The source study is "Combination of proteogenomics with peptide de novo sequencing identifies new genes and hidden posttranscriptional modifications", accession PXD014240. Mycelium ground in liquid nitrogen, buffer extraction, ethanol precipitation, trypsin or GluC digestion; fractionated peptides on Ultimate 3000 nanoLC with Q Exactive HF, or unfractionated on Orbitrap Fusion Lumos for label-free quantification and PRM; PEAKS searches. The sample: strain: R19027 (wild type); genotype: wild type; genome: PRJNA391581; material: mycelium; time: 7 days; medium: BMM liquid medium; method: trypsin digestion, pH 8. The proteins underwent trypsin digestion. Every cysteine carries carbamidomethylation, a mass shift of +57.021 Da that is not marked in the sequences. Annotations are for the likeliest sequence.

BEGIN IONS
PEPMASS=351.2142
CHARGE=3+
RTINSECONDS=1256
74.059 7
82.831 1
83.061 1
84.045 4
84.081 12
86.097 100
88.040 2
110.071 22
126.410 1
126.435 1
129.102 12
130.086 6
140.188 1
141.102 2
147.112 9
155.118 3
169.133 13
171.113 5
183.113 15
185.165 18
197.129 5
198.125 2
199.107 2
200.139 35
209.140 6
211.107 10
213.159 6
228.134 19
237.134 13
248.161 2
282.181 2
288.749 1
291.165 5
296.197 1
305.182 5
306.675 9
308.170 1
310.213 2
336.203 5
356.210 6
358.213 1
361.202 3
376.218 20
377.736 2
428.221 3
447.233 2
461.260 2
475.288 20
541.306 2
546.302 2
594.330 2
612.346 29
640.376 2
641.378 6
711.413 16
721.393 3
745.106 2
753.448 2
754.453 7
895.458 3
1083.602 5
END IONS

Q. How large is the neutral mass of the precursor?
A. Subtract 1.00728 from the m/z and multiply the result by 3: 1050.621 Da.

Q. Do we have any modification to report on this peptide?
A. No, none.

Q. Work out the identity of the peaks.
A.
* 147.112 = y1
* 74.059 = y1^2
* 248.161 = y2
* 305.182 = y3
* 376.218 = y4
* 475.288 = y5
* 612.346 = y6
* 306.675 = y6^2
* 711.413 = y7
* 356.210 = y7^2
* 228.134 = b2
* 129.102 = y1-H2O
* 130.086 = y1-NH3
* 358.213 = y4-H2O
* 594.330 = y6-H2O
* 461.260 = y9-NH3^2
* 211.107 = b2-NH3
* 200.139 = a2
* 171.113 = internal VA
* 185.165 = internal IV-CO
* 209.140 = internal VH-CO
* 213.159 = internal IV
* 237.134 = internal VH
* 308.170 = internal HVA
* 336.203 = internal VHV
* 84.081 = immonium K-NH3
* 86.097 = immonium L/I
* 110.071 = immonium H

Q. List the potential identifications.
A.
1. LNIVHVAGTK (99%)
Probable co-eluting peptide: TPVLVLHGSK, charge 3, m/z 350.88; its peaks: b2 199.107, y3 291.165, y4 428.221, y5 541.306, y6 640.376